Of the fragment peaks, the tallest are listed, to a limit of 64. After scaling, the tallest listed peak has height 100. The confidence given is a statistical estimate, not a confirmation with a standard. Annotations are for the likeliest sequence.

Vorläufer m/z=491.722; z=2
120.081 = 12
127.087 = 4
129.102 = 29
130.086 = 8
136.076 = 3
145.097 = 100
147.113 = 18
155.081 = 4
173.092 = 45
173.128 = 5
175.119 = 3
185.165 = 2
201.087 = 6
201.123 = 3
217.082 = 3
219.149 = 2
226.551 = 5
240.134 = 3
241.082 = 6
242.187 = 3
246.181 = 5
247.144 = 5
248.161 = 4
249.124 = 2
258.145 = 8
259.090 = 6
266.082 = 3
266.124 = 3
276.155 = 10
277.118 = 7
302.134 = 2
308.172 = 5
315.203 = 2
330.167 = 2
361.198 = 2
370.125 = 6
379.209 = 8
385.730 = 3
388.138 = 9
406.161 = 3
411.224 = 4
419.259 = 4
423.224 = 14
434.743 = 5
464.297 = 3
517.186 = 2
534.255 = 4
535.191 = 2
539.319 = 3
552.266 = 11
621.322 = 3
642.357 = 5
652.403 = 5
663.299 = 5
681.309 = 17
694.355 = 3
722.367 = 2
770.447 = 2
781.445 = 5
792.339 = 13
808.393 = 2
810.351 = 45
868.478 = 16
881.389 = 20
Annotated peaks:
147.11  y1 +K
276.16  y2 +E
423.22  y3 +F
552.27  y4 +E
681.31  y5 +E
810.35  y6 +E
881.39  y7 +A
173.09  b2 +TA
302.13  b3 +E
129.10  y1-H2O
130.09  y1-NH3
258.15  y2-H2O
534.26  y4-H2O
663.30  y5-H2O
792.34  y6-H2O
155.08  b2-H2O
145.10  a2
201.09  int AE
241.08  int EE-H2O
249.12  int EF-CO
259.09  int EE
277.12  int EF
370.13  int EEE-H2O
388.14  int EEE
406.16  int EEF
120.08  immonium F
Best candidate: TAEEEFEK
Estimated confidence: firm
Modifications: none | Formula: C42H63N9O18 | Explained intensity: 74% | Backbone bonds with an ion: 7 of 7 | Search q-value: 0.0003 | From protein: Cellobiose phosphorylase (Ferpe_0816, H9UBN9) | Organism: Fervidobacterium pennivorans | Observed mass: 981.429 Da
Likely also present: ISELKYTK/2 at m/z 491.28, with b2 201.12, y2 248.16, b3 330.17, y3 411.22, y4 539.32, y5 652.40, y6 781.45, y7 868.48

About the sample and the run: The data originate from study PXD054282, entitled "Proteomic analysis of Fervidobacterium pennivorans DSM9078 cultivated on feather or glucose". Sample: Fervidobacterium pennivorans DSM 9078. Sample details: strain: DSM 9078; genome: CP003260. The sample was digested using trypsin. Spectrometer: Orbitrap Exploris 480.